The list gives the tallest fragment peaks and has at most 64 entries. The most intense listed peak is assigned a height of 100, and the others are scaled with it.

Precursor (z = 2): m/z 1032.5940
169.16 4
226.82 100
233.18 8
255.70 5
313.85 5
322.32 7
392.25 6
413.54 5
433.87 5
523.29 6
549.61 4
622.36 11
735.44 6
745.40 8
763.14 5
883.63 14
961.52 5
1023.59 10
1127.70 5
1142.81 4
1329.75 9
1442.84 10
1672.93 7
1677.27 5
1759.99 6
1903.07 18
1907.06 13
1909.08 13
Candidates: {"[+304.2071]-SMVISDEDK[+304.2071]K[+304.2071]": "99%"}
Mods: a TMTpro tag on the N-terminus, a TMTpro tag on K9 and a TMTpro tag on K10
Formula: C71[13C]21H157N15[15N]6O28S
Theoretical neutral mass: 2063.1754 Da
Cleavages seen: 6 of 9
From protein: ATP-dependent zinc metalloprotease FtsH 1 (ftsH1, Q6MLS7)
Residues: 411-420
Taxon: Bdellovibrio bacteriovorus
Neutral mass: 2063.173 Da
Order not fixed by the main ion series: S5-D6, E7-D8
Peak annotations: y2 = 883.63, y4 = 1127.70, y6 = 1329.75, y7 = 1442.84, y9 = 1672.93, b1 = 392.25, b2 = 523.29, b3 = 622.36, b4 = 735.44, precursor-H2O^2+ = 1023.59

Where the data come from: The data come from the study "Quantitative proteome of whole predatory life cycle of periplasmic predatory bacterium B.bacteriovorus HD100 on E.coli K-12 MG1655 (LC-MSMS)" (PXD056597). Sample source (organism): Bdellovibrio bacteriovorus HD100. Recorded for this sample: strain: HD100 and K-12 MG1655; material: cell pellet; genotype: wild type; medium: Ca/HEPES buffer. Digest: trypsin. The experiment used Orbitrap Fusion Lumos as its mass spectrometer.